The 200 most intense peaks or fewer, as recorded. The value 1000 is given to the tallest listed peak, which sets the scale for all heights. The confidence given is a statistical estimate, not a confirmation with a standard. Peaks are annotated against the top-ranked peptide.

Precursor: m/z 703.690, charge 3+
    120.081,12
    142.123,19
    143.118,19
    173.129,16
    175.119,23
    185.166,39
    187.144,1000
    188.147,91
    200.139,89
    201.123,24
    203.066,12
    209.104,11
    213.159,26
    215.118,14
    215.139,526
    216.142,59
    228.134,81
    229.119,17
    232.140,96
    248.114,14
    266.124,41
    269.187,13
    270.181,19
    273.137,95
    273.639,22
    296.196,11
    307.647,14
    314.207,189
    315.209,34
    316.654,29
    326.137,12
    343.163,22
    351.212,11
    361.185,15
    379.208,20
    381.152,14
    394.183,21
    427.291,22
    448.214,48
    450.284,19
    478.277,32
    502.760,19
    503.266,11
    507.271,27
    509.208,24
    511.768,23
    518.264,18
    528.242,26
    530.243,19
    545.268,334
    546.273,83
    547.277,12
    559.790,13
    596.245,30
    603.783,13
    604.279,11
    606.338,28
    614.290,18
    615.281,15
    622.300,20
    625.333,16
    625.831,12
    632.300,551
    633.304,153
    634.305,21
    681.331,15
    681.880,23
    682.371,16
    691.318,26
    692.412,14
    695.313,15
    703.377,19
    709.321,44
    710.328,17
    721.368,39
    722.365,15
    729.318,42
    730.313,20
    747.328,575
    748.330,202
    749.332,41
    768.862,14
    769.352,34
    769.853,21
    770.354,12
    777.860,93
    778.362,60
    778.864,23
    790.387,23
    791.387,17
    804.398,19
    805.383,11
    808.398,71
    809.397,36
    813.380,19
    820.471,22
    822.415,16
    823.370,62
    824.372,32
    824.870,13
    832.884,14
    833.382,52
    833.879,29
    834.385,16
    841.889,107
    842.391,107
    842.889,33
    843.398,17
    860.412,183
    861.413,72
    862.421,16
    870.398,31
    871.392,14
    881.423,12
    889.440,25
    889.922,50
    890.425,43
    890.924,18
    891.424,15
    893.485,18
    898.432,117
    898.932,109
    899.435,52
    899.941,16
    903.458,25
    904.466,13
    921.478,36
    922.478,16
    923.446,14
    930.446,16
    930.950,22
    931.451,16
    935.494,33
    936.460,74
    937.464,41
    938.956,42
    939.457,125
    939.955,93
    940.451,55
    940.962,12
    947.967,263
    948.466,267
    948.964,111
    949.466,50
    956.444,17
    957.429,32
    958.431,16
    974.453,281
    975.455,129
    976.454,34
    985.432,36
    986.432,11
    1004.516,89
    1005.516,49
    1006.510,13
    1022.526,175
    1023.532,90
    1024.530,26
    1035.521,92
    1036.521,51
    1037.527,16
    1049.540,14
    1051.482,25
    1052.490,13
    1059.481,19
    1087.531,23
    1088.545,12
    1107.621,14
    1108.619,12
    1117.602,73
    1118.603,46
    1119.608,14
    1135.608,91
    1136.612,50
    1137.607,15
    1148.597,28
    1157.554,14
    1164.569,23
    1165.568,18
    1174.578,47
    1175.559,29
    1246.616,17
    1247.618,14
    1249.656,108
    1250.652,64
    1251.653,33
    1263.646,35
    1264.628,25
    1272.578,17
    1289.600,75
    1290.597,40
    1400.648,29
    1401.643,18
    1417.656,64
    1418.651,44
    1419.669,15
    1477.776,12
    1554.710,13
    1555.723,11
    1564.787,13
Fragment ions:
  175.12 y1 +R
  232.14 y2 +G
  361.19 y3 +E
  448.21 y4 +S
  545.27 y5 +P
  273.14 y5 2+
  632.30 y6 +S
  316.65 y6 2+
  747.33 y7 +D
  860.41 y8 +L
  974.45 y9 +N
  1087.53 y10 +I
  1174.58 y11 +S
  1289.60 y12 +D
  1417.66 y13 +Q
  1554.71 y14 +H
  777.86 y14 2+
  813.38 y15 2+ +A
  841.89 y16 2+ +G
  898.43 y17 2+ +L
  947.97 y18 2+ +V
  1004.52 y19 2+ +I
  215.14 b2 +TI
  314.21 b3 +V
  427.29 b4 +L
  692.41 b7 +GAH
  820.47 b8 +Q
  935.49 b9 +D
  1022.53 b10 +S
  511.77 b10 2+
  1135.61 b11 +I
  1249.66 b12 +N
  625.33 b12 2+
  1477.78 b14 +LD
  1564.79 b15 +S
  939.46 b18 2+ +PSE
  528.24 y5-NH3
  614.29 y6-H2O
  307.65 y6-H2O 2+
  729.32 y7-H2O
  956.44 y9-H2O
  957.43 y9-NH3
  1157.55 y11-NH3
  1272.58 y12-NH3
  768.86 y14-H2O 2+
  769.35 y14-NH3 2+
  832.88 y16-H2O 2+
  833.38 y16-NH3 2+
  889.92 y17-NH3 2+
  938.96 y18-H2O 2+
  296.20 b3-H2O
  502.76 b10-H2O 2+
  1117.60 b11-H2O
  559.79 b11-NH3 2+
  822.42 b16-H2O 2+
  930.95 b18-NH3 2+
  187.14 a2
  1107.62 a11
  173.13 internal-SI-CO
  185.17 internal-IV-CO
  200.14 internal-IN-CO
  201.12 internal-SI
  203.07 internal-DS
  209.10 internal-AH
  213.16 internal-IV
  228.13 internal-IN
  229.12 internal-LD
  266.12 internal-HQ
  270.18 internal-VLG
  343.16 internal-NLD
  379.21 internal-LGAH
  381.15 internal-HQD
  394.18 internal-GAHQ
  188.15 a2 isotope
  216.14 b2 isotope
  273.64 y5 2+ isotope
  315.21 b3 isotope
  503.27 b10-H2O 2+ isotope
  546.27 y5 isotope
  547.28 y5 2nd isotope
  625.83 b12 2+ isotope
  633.30 y6 isotope
  634.31 y6 2nd isotope
  748.33 y7 isotope
  749.33 y7 2nd isotope
  769.85 y14-NH3 2+ isotope
  770.35 y14-NH3 2+ 2nd isotope
  778.36 y14 2+ isotope
  778.86 y14 2+ 2nd isotope
  833.88 y16-NH3 2+ isotope
  834.39 y16-NH3 2+ 2nd isotope
  842.39 y16 2+ isotope
  842.89 y16 2+ 2nd isotope
  843.40 y16 2+ 3rd isotope
  861.41 y8 isotope
  862.42 y8 2nd isotope
  890.43 y17-NH3 2+ isotope
  890.92 y17-NH3 2+ 2nd isotope
  891.42 y17-NH3 2+ 3rd isotope
  898.93 y17 2+ isotope
  899.44 y17 2+ 2nd isotope
  899.94 y17 2+ 3rd isotope
  931.45 b18-NH3 2+ isotope
  939.96 b18 2+ isotope
  940.45 b18 2+ 2nd isotope
  948.47 y18 2+ isotope
  948.96 y18 2+ 2nd isotope
  949.47 y18 2+ 3rd isotope
  958.43 y9-NH3 isotope
  975.46 y9 isotope
  976.45 y9 2nd isotope
  1023.53 b10 isotope
  1024.53 b10 2nd isotope
  1108.62 a11 isotope
  1118.60 b11-H2O isotope
  1119.61 b11-H2O 2nd isotope
  1136.61 b11 isotope
  1137.61 b11 2nd isotope
  1250.65 b12 isotope
  1251.65 b12 2nd isotope
  1290.60 y12 isotope
  1418.65 y13 isotope
  1555.72 y14 isotope
Top candidate: TIVLGAHQDSINLDSPSEGR
Estimated confidence: 99%
PTMs: none; Theoretical neutral mass: 2108.0498 Da; Explained intensity: 83%; Bond coverage: 19 of 19; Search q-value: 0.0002; Source protein: Leucine aminopeptidase A (lapA, Q2U1F3); Location: 170-189; Measured neutral mass: 2108.048 Da

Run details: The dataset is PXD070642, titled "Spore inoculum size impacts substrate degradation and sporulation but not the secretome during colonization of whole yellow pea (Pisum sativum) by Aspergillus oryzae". Species in the dataset: Lathyrus oleraceus and Aspergillus oryzae RIB40. Aqueous extracts of colonized peas; SDC lysis, TCEP/CAA reduction-alkylation, Lys-C/trypsin digestion, C18 cleanup; nanoLC C18 85 min gradient, Orbitrap Exploris 480 DDA HCD, technical triplicates. Enzymatic digestion was performed using trypsin. Acquisition was done on Orbitrap Exploris 480.